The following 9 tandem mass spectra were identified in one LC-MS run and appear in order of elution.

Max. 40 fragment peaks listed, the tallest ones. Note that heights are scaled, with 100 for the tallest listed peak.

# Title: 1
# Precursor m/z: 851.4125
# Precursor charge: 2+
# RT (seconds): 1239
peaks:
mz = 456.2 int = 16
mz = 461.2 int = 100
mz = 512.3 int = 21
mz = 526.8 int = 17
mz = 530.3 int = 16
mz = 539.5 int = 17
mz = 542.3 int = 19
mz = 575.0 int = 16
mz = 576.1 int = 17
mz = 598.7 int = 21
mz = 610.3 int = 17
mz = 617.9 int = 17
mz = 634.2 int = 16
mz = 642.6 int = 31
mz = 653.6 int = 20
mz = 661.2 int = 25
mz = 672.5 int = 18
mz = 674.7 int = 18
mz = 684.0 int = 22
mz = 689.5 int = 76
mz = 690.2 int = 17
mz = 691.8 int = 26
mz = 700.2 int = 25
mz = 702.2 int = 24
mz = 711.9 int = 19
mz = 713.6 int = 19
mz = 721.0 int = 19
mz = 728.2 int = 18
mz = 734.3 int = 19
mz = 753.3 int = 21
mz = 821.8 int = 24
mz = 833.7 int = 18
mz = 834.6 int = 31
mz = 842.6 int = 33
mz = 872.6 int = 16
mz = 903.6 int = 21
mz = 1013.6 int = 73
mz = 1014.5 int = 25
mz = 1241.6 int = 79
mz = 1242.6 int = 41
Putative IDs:
1. AEREQAVNDIDGTQR	0.90
Assigned peaks: 461.2: y4, 576.1: y5 +D, 689.5: y6 +I, 1013.6: b9, 1241.6: b11 +ID, 672.5: y6-NH3, 842.6: precursor-H2O^2, 1014.5: b9 M+1, 1242.6: b11 M+1

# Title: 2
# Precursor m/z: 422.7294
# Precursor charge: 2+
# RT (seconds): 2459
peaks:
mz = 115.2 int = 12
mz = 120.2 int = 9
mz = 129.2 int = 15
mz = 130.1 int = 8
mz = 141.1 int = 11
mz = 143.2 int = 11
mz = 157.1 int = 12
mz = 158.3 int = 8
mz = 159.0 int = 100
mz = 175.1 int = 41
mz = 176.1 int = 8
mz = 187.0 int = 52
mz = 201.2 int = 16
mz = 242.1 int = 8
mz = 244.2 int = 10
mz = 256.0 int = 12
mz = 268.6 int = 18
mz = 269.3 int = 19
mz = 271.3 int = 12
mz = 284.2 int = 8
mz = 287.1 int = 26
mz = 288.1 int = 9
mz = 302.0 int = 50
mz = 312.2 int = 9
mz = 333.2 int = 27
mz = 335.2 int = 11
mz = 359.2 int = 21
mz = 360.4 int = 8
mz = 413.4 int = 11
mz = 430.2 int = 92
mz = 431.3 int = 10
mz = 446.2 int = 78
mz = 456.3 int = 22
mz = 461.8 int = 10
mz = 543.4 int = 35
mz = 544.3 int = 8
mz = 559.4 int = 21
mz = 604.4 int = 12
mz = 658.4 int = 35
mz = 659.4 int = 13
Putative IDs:
1. DADIAALR	0.99
Assigned peaks: 175.1: y1 +R, 359.2: y3 +AL, 430.2: y4 +A, 543.4: y5 +I, 658.4: y6 +D, 187.0: b2 +DA, 302.0: b3 +D, 157.1: y1-H2O, 284.2: b3-H2O, 159.0: a2, 431.3: y4 M+1, 544.3: y5 M+1, 659.4: y6 M+1

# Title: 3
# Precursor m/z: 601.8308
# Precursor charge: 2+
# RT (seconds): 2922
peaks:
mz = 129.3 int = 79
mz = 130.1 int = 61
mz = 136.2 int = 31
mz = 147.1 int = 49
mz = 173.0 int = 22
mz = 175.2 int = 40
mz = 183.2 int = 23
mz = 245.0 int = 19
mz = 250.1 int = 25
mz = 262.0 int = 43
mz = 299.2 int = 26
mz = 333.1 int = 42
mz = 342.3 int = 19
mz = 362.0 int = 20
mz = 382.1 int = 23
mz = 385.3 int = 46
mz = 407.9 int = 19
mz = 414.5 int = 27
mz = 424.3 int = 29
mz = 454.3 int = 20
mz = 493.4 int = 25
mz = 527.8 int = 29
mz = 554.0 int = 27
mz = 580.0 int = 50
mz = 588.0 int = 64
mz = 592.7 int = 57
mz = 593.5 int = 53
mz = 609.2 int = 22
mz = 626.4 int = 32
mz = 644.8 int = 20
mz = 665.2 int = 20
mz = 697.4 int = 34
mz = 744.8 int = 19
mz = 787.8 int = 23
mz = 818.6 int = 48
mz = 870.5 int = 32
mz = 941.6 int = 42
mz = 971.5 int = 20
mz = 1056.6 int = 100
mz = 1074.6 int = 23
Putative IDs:
1. RLDALGPFADK	0.99
Assigned peaks: 147.1: y1 +K, 262.0: y2 +D, 333.1: y3 +A, 818.6: y8, 385.3: b3 +RLD, 626.4: b6 +ALG, 870.5: b8 +PF, 941.6: b9 +A, 1056.6: b10 +D, 129.3: a1 or y1-H2O, 592.7: precursor-H2O^2

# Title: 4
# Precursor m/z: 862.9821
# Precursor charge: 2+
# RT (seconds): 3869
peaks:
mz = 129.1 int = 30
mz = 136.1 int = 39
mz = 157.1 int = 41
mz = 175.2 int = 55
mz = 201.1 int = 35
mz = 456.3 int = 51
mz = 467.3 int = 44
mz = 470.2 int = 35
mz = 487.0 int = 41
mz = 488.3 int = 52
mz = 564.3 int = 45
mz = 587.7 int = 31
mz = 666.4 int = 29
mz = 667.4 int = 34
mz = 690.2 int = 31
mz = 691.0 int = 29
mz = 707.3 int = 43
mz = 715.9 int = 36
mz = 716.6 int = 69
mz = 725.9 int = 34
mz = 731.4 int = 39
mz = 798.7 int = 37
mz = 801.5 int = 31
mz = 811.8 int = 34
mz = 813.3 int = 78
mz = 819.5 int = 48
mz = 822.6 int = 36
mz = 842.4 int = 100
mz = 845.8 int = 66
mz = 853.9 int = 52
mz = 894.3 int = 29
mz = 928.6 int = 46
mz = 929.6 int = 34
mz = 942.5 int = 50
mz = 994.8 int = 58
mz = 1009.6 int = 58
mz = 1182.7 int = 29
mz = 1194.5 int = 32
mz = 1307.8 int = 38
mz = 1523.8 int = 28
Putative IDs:
1. LAERDIVPDEIVSIR	0.90
Assigned peaks: 175.2: y1 +R, 587.7: y5, 716.6: y6 +E, 928.6: y8 +PD, 470.2: b4, 894.3: b8, 1009.6: b9 +D, 1523.8: y13-NH3, 157.1: a2 or y1-H2O, 853.9: precursor-H2O^2, 929.6: y8 M+1

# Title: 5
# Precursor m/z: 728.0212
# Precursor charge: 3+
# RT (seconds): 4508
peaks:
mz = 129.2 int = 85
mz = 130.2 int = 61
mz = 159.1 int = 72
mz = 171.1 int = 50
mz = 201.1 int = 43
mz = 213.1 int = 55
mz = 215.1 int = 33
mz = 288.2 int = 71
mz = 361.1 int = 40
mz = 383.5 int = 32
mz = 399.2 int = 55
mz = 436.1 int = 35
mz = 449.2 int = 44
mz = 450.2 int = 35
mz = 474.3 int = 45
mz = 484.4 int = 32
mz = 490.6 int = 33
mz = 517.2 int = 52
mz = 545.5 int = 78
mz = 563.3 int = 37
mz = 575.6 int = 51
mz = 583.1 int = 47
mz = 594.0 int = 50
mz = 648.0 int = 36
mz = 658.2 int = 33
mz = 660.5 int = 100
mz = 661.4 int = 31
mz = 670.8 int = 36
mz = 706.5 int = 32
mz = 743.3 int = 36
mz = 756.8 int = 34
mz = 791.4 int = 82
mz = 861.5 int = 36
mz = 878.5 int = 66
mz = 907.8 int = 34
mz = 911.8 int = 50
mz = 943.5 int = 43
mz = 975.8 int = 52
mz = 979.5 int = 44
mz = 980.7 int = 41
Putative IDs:
1. ITKPFSDEVWTSMDALGER	0.99
Assigned peaks: 361.1: y3 +GER, 474.3: y4 +L, 545.5: y5 +A, 660.5: y6 +D, 791.4: y7 +M, 878.5: y8 +S, 979.5: y9 +T, 490.6: y9^2, 215.1: b2 +IT, 911.8: b16^2, 159.1: Imm-W, 661.4: y6 M+1

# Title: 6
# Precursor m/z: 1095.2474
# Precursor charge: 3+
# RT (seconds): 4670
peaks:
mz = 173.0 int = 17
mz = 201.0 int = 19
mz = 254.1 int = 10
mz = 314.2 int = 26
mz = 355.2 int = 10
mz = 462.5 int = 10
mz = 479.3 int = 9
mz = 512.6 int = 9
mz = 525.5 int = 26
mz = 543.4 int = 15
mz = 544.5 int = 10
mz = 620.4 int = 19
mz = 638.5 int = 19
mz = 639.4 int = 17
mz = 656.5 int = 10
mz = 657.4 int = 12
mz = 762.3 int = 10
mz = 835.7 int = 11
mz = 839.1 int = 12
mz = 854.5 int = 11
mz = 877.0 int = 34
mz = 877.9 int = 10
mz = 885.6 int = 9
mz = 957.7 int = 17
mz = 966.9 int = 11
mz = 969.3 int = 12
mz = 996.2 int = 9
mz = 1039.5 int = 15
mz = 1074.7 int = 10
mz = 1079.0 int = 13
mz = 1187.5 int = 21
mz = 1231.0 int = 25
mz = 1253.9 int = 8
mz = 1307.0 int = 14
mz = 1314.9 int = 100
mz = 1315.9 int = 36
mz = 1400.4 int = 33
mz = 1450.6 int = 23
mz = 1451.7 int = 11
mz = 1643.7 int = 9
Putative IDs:
1. TVIATGLPASPGAAVGEIVFNSEEAEAAKKAER	0.90
Assigned peaks: 1039.5: y19^2, 1074.7: y20^2 +A, 1187.5: y23^2 +PGA, 1231.0: y24^2 +S, 1314.9: y26^2 +PA, 877.0: y26^3, 1450.6: y29^2 +TGL, 201.0: b2 +TV, 314.2: b3 +I, 543.4: b6 +ATG, 656.5: b7 +L, 1307.0: b15, 885.6: y8-NH3, 638.5: b7-H2O

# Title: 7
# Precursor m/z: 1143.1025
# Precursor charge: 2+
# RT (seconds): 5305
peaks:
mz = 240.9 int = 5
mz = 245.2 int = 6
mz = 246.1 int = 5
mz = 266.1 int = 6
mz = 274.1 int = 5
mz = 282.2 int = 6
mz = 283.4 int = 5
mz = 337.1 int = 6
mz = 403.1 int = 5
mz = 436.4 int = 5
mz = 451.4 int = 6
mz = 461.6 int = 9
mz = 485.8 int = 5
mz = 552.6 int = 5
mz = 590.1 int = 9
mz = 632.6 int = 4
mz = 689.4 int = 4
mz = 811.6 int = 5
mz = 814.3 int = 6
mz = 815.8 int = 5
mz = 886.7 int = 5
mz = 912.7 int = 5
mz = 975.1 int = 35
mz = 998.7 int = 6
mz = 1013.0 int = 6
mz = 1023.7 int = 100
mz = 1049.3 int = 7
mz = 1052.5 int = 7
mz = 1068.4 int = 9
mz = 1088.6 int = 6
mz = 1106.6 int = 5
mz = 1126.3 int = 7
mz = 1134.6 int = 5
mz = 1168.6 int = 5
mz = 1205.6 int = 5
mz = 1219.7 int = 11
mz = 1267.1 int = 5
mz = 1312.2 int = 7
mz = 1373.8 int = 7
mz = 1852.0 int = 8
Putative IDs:
1. APAPPPYFAPVQPYSIVSEVR	0.90
Assigned peaks: 274.1: y2 +VR, 403.1: y3 +E, 1049.3: y9, 1373.8: y12 +PVQ, 1852.0: y16, 975.1: y17^2 +P, 1023.7: y18^2 +P, 337.1: b4, 1219.7: b12-NH3

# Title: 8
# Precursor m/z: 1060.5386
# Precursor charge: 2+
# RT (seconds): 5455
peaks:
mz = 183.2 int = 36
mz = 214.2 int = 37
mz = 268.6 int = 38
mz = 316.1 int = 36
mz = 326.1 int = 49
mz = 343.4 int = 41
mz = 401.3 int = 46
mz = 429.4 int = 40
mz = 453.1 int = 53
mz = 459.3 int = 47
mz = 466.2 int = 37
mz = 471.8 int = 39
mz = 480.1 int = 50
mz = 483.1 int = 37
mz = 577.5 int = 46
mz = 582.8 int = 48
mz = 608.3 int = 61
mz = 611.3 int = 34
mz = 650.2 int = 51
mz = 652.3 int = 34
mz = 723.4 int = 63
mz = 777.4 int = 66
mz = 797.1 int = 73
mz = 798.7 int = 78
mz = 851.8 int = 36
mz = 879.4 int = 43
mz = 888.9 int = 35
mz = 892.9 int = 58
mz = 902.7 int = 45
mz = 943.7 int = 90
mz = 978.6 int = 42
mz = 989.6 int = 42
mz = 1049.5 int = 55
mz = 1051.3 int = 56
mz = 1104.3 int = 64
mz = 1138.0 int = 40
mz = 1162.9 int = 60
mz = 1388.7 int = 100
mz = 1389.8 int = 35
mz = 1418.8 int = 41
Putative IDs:
1. YAPIDATPEIAAALAEGYQR	0.90
Assigned peaks: 466.2: y3 +YQR, 652.3: y5 +EG, 723.4: y6 +A, 978.6: y9 +AAL, 1049.5: y10 +A, 1162.9: y11 +I, 1388.7: y13 +PE, 943.7: y18^2, 1051.3: precursor-H2O^2, 1389.8: y13 M+1

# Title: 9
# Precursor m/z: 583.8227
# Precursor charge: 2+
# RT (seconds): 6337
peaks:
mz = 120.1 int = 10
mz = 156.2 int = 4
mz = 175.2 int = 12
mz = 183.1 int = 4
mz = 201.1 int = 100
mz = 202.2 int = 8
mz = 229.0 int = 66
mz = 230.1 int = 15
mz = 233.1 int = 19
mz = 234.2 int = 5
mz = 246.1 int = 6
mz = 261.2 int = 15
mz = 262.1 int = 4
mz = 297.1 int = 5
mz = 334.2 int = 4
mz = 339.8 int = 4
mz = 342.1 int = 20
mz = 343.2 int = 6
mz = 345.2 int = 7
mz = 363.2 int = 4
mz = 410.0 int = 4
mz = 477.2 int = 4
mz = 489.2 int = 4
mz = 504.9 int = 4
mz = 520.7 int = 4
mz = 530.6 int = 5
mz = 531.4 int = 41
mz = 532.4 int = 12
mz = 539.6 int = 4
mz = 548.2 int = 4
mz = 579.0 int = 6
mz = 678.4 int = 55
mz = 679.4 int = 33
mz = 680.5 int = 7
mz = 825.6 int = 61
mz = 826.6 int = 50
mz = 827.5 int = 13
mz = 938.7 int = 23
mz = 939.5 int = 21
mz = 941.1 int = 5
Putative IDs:
1. DIIFFWVAR	0.99
Assigned peaks: 175.2: y1 +R, 246.1: y2 +A, 345.2: y3 +V, 531.4: y4 +W, 678.4: y5 +F, 339.8: y5^2, 825.6: y6 +F, 938.7: y7 +I, 229.0: b2 +DI, 342.1: b3 +I, 489.2: b4 +F, 201.1: a2, 120.1: Imm-F, 532.4: y4 M+1

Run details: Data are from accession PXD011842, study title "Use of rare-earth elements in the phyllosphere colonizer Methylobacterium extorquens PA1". The sample comes from Methylorubrum extorquens PA1. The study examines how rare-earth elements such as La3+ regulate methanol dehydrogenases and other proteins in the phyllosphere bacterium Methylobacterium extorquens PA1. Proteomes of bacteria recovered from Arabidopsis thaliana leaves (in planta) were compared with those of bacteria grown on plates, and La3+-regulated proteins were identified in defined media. Recorded for this sample: strain: PA1; material: bacterial cells. The digestion used trypsin. Instrument: Orbitrap Fusion, HCD. MS2 resolution: low (0.5 m/z tolerance).